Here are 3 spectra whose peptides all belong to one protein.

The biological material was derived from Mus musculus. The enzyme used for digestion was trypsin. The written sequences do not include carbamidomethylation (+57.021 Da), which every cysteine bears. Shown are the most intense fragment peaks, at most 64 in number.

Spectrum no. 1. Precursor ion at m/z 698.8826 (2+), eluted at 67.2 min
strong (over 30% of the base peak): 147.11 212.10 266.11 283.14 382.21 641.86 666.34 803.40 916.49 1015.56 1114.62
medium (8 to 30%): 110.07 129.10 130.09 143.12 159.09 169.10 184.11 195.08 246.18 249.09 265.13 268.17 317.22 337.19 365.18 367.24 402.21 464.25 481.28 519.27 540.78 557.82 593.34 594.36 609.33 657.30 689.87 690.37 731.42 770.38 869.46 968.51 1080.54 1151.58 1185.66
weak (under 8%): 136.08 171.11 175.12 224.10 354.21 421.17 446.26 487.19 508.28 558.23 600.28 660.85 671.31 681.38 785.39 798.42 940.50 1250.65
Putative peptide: NPAVVLHGYEAVK
Est. probability: 0.99
Other possibilities: nothing close
Fragment matches:
- 110.07: imm. H
- 129.10: y1-H2O+
- 130.09: y1-NH3+
- 136.08: imm. Y
- 143.12: int(AV-CO)
- 147.11: y1+
- 169.10: int(PA)
- 171.11: int(AV)
- 184.11: a2+
- 195.08: b2-NH3+
- 212.10: b2+
- 246.18: y2+
- 265.13: b3-H2O+
- 266.11: b3-NH3+
- 268.17: int(PAV)
- 283.14: b3+
- 317.22: y3+
- 354.21: a4+
- 365.18: b4-NH3+
- 382.21: b4+
- 402.21: y7++
- 421.17: int(GYEA)
- 446.26: y4+
- 464.25: b5-NH3+
- 481.28: b5+
- 487.19: int(HGYE)
- 508.28: y9++
- 540.78: b10++
- 557.82: y10++
- 593.34: y11++
- 594.36: b6+
- 609.33: y5+
- 641.86: y12++
- 666.34: y6+
- 689.87: parent-H2O++
- 690.37: parent-NH3++
- 731.42: b7+
- 785.39: y7-H2O+
- 803.40: y7+
- 916.49: y8+
- 1015.56: y9+
- 1080.54: b10+
- 1114.62: y10+
- 1151.58: b11+
- 1185.66: y11+
- 1250.65: b12+

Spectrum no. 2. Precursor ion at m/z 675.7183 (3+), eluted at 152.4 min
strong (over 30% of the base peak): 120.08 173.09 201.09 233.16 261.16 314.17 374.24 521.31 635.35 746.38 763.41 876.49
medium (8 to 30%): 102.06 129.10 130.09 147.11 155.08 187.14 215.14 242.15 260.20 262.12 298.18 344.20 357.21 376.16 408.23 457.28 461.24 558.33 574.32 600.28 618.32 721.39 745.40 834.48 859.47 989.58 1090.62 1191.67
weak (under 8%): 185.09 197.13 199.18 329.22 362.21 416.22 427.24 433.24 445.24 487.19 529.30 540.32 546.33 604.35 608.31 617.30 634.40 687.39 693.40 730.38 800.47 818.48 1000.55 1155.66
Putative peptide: AELFLFLTTILQNFNLK
Est. probability: 0.99
Other possibilities: nothing close
Fragment matches:
- 102.06: imm. E
- 120.08: imm. F
- 129.10: y1-H2O+
- 130.09: y1-NH3+
- 147.11: y1+
- 173.09: a2+
- 187.14: int(LT-CO)
- 197.13: int(LT-H2O)
- 201.09: b2+
- 215.14: int(LT)
- 242.15: int(LQ)
- 260.20: y2+
- 261.16: y4++
- 262.12: int(NF)
- 314.17: b3+
- 344.20: int(FLT-H2O)
- 357.21: y3-NH3+
- 362.21: int(FLT)
- 374.24: y3+
- 376.16: int(NFN)
- 408.23: int(FLF)
- 433.24: a4+
- 461.24: b4+
- 521.31: y4+
- 546.33: a5+
- 574.32: b5+
- 618.32: y5-NH3+
- 635.35: y5+
- 693.40: a6+
- 721.39: b6+
- 746.38: y6-NH3+
- 763.41: y6+
- 834.48: b7+
- 859.47: y7-NH3+
- 876.49: y7+
- 989.58: y8+
- 1090.62: y9+
- 1191.67: y10+

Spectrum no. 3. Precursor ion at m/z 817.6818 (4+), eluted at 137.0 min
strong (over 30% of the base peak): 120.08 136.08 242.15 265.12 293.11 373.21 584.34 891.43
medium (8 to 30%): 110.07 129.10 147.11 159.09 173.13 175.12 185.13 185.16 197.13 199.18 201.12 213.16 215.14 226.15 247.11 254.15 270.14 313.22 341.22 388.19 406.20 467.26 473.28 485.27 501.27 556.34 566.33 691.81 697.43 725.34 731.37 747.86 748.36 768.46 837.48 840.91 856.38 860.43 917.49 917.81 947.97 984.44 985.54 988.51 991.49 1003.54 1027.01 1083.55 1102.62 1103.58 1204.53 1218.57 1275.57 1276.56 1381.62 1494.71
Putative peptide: EYLIPKGTTVIASLTSVLYDDKEFPNPEK
Est. probability: 0.99
Other possibilities: nothing close
Fragment matches:
- 120.08: imm. F
- 129.10: y1-H2O+
- 136.08: imm. Y
- 147.11: y1+
- 173.13: int(TV-CO)
- 185.13: int(IA)
- 185.16: int(VI-CO)
- 197.13: int(LT-H2O)
- 201.12: int(TV)
- 213.16: int(VI)
- 215.14: int(LT)
- 226.15: int(PK)
- 265.12: a2+
- 293.11: b2+
- 373.21: y3+
- 388.19: b3-H2O+
- 406.20: b3+
- 485.27: int(PKGTT)
- 501.27: b4-H2O+
- 584.34: int(PKGTTV)
- 731.37: y6+
- 747.86: y12++
- 748.36: y12++ iso1
- 840.91: y14++
- 891.43: y15++
- 947.97: y16++
- 985.54: b9-H2O+
- 988.51: y8+
- 991.49: y17++
- 1003.54: b9+
- 1027.01: y18++
- 1083.55: y19++
- 1102.62: b10+
- 1218.57: y10+
- 1381.62: y11+
- 1494.71: y12+

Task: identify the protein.
unspecific monooxygenase (Cyp2c65, Q148B1).

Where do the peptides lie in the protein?
NPAVVLHGYEAVK (72-84), EYLIPKGTTVIASLTSVLYDDKEFPNPEK (378-406), AELFLFLTTILQNFNLK (443-459).

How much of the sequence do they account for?
59 of the 490 residues, or 12%.